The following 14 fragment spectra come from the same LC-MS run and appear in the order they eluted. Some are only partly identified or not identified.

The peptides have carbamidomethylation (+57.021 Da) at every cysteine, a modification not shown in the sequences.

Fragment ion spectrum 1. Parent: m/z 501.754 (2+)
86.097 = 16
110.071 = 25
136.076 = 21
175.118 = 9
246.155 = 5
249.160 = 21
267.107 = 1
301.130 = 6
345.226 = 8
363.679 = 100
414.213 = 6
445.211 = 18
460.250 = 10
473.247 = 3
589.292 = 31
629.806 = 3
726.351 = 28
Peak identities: L/I immonium (86.097); H immonium (110.071); Y immonium (136.076); y1 (175.118); a2 (249.160); int. HE (267.107); int. YH (301.130); y3 (345.226); y6++ (363.679); b3 (414.213); y7++ (445.211); y4 (460.250); y5 (589.292); y6 (726.351)
Candidates: {"LYHEDAVR": "99%"}
Matched intensity: 96% | From protein: 33 kDa chaperonin (hslO, Q88R81)

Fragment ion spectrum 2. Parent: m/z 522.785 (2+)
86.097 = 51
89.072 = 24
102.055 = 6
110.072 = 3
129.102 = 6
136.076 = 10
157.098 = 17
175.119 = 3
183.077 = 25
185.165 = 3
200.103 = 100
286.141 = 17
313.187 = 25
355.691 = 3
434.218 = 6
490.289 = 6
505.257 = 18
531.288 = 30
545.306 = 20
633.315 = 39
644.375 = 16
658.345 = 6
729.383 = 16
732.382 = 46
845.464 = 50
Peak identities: L/I immonium (86.097); y1 (175.119); b2-NH3 (183.077); b2 (200.103); b3 (313.187); y4 (434.218); y5 (505.257); y6 (633.315); y7 (732.382); y8 (845.464)
Candidates: {"AQIVQAGMAR": "99%"}
Matched intensity: 67% | From protein: 7-cyano-7-deazaguanine synthase (queC, Q88NI3)

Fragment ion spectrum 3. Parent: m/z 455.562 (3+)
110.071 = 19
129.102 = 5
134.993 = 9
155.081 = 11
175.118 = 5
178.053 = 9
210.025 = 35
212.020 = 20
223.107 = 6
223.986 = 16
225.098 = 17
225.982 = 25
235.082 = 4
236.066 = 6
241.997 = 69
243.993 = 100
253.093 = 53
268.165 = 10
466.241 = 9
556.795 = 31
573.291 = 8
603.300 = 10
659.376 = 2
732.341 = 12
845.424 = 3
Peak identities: H immonium (110.071); y1 (175.118); a2 (225.098); b2-H2O (235.082); b2 (253.093); int. PGL (268.165); y3 (466.241); y9++ (556.795); y4 (603.300); y5 (732.341); y6 (845.424)
Candidates: {"DHPGLLEHYQR": "99%"}
Matched intensity: 35% | From protein: DNA helicase II (uvrD, Q88C31)

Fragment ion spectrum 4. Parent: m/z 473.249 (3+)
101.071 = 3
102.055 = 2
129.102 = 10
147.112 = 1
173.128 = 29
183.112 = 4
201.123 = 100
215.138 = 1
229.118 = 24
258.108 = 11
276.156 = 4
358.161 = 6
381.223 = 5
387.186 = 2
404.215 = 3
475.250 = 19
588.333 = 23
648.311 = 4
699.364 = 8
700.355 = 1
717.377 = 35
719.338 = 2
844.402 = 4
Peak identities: E immonium (102.055); y1-H2O (129.102); y1 (147.112); a2 (173.128); b2-H2O (183.112); b2 (201.123); y2 (276.156); b4 (387.186); b9 (844.402)
Candidates: {"TVADEGSIARAAEK": "90%"}
Matched intensity: 52% | From protein: LysR family transcriptional regulator (CRX57_26010, A0A2C5WEZ6)

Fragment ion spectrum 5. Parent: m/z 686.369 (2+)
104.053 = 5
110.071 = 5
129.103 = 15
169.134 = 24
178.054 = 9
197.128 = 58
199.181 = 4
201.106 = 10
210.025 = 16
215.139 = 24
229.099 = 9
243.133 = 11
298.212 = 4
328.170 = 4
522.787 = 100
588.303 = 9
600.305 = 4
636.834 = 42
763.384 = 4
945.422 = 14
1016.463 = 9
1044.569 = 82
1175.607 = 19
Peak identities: M immonium (104.053); y1-H2O (129.103); a2 (169.134); b2 (197.128); int. PM-CO (201.106); int. LT (215.139); int. PM (229.099); b3 (328.170); y9++ (522.787); y10++ (588.303); y11++ (636.834); y9 (1044.569); y10 (1175.607)
Candidates: {"VPMPALTEETRK": "90%"}
Matched intensity: 83% | From protein: Ribosome-recycling factor (frr, Q88MH7)

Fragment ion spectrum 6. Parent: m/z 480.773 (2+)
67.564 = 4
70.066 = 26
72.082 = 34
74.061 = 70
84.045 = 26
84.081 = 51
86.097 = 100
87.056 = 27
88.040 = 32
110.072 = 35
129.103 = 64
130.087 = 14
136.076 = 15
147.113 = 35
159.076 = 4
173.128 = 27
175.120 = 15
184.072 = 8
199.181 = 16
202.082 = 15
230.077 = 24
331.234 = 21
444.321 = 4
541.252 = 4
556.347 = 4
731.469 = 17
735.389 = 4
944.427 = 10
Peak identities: K-NH3 immonium (84.081); L/I immonium (86.097); a1 (87.056); D immonium (88.040); y1-H2O (129.103); y1-NH3 (130.087); y1 (147.113); a2 (202.082); b2 (230.077); y3 (331.234); y4 (444.321); y7 (731.469)
Candidates: {"NDSSIIAIK": "75%", "NDSSLIAIK": "25%"}
These differ only by I and L, which have the same mass.

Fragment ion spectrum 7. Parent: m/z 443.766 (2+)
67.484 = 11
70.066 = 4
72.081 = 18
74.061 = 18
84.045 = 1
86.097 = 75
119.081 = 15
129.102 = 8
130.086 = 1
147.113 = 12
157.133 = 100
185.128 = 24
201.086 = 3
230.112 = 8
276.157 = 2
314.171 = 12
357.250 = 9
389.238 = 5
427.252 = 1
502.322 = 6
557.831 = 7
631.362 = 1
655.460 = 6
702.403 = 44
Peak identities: E-H2O immonium (84.045); L/I immonium (86.097); y1-H2O (129.102); y1-NH3 (130.086); y1 (147.113); a2 (157.133); b2 (185.128); int. AE (201.086); y2 (276.157); int. IAE (314.171); y3 (389.238); int. IAEI (427.252); y4 (502.322); y5 (631.362); y6 (702.403)
Candidates: {"AIAEILEK": "98%"}
Matched intensity: 75% | From protein: oligopeptidase A (prlC, Q88RN3)

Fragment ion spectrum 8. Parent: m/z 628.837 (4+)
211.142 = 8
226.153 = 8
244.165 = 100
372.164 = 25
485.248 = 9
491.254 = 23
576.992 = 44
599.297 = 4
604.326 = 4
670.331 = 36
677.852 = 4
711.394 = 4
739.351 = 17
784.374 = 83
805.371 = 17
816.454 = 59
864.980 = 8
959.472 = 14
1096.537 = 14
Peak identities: int. PL (211.142); y2-H2O (226.153); y2 (244.165); b3 (372.164); b4 (485.248); y16+++ (576.992); b6 (599.297); b7 (670.331); y13++ (711.394); b8 (784.374); y15++ (816.454); y16++ (864.980); y9 (959.472); y10 (1096.537)
Candidates: {"YAHLGGANPPLIVIHGNQTDSIPK": "90%"}
Matched intensity: 87% | From protein: GTPase Der (der, Q88PJ3)

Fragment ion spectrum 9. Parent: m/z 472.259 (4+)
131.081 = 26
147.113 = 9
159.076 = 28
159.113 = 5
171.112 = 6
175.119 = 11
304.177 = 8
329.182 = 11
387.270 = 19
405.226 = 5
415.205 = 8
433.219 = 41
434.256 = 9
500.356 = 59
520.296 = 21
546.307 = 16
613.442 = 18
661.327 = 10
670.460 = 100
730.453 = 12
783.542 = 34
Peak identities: y1 (147.113); b2 (304.177); a3 (405.226); b3-H2O (415.205); b3 (433.219); y8++ (434.256); y10++ (520.296); b4 (546.307); b5 (661.327); y7 (730.453)
Candidates: {"RFEIDSVATHALANTLK": "99%"}
Matched intensity: 31% | From protein: ThiJ/PfpI family protein (PP_2491, Q88K02)
Another precursor seems to contribute: SALGIIVLR, charge 2, m/z 471.31; its peaks: b2 (159.076); y1 (175.119); b4 (329.182); y3 (387.270); y4 (500.356); y5 (613.442); y6 (670.460); y7 (783.542)

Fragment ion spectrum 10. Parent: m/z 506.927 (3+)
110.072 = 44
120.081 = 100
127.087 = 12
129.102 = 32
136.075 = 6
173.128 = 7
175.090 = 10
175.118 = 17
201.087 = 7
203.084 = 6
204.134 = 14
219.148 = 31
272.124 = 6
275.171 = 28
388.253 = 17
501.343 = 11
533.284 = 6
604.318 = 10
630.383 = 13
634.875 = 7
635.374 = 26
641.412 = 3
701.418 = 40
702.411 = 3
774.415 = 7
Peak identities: y1-H2O (129.102); a2 (175.090); b2 (203.084); y2 (204.134); y3 (275.171); y4 (388.253); y5 (501.343); y6 (630.383); y7 (701.418)
Candidates: {"AMAQGEMVAEIIAGK": "75%", "AMAQGEMVAELIAGK": "25%"}
These differ only by I and L, which have the same mass.

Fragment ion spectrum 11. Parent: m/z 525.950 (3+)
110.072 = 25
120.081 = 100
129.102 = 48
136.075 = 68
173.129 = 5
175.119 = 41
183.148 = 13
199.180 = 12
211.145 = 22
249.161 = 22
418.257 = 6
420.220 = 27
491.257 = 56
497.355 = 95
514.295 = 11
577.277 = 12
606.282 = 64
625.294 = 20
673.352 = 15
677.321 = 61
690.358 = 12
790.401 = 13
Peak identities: Y immonium (136.075); y1 (175.119); int. PL-CO (183.148); int. PL (211.145); a2 (249.161); y4 (420.220); y5 (491.257); y6 (606.282); b6 (673.352); y7 (677.321); y8 (790.401)
Candidates: {"YLDAPLLLADASTGR": "99%"}
Matched intensity: 54% | From protein: Transmembrane sensor (PP_3555, Q88H10)

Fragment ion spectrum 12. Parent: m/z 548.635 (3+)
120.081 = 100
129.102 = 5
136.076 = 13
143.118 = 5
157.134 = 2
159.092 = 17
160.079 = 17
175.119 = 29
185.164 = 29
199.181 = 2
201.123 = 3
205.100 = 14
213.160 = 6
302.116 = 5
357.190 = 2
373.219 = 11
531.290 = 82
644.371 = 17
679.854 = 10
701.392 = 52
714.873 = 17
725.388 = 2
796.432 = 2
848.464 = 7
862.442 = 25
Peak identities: F immonium (120.081); W immonium (159.092); y1 (175.119); int. SL (201.123); b3 (357.190); y3 (373.219); y5 (531.290); y6 (644.371); y7 (701.392); b7 (725.388); b8 (796.432); y8 (848.464)
Candidates: {"WGIAPSLAFGLGTPTR": "99%"}
Matched intensity: 68% | From protein: Outer membrane ferric siderophore receptor (PP_0861, Q88PI9)

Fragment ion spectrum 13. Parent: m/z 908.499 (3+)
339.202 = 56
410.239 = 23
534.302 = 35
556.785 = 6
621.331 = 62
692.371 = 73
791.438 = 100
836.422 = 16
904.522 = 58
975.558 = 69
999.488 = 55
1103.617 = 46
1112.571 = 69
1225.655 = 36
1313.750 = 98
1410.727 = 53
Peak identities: int. QPL (339.202); int. PLQA (410.239); y4 (534.302); b10++ (556.785); y5 (621.331); y6 (692.371); y7 (791.438); b8 (836.422); y8 (904.522); y9 (975.558); b9 (999.488); y10 (1103.617); b10 (1112.571); b11 (1225.655); y12 (1313.750); b13 (1410.727)
Candidates: {"EQVLHSAAYLIGQPLQAIVASPYVR": "99%"}
Matched intensity: 100% | From protein: Phosphohistidine phosphatase SixA (sixA, Q88FD1)

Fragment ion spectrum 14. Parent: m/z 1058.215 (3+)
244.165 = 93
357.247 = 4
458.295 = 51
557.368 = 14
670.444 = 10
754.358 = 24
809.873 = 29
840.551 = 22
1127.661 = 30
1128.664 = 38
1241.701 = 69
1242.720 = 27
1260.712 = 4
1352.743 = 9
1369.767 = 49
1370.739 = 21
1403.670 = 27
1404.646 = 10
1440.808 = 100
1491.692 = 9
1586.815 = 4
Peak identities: y2 (244.165); y3 (357.247); y4 (458.295); y5 (557.368); y6 (670.444); b16++ (809.873); y8 (840.551); y11 (1127.661); y11 13C (1128.664); y12 (1241.701); y13-NH3 (1352.743); y13 (1369.767); b14 (1403.670); y14 (1440.808)
Candidates: {"AKFMGPEGVGNDSISQIAQNASEGLLVTLPK selected as M+1": "90%"}
Matched intensity: 85%

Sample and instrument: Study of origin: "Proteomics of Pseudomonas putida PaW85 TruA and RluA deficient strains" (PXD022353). Sample source (organism): Pseudomonas putida KT2440. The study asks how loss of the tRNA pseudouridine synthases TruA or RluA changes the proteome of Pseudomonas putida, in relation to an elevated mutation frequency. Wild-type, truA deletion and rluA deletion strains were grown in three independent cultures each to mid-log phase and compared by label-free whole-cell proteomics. Experimental condition: strain: PaW85 (KT2440 isogenic); material: whole cells; genotype: truA deletion; medium: M9 glucose + casamino acids; time: mid-log phase. Digestion of the proteins employed trypsin. The experiment used LTQ Orbitrap XL as its mass spectrometer.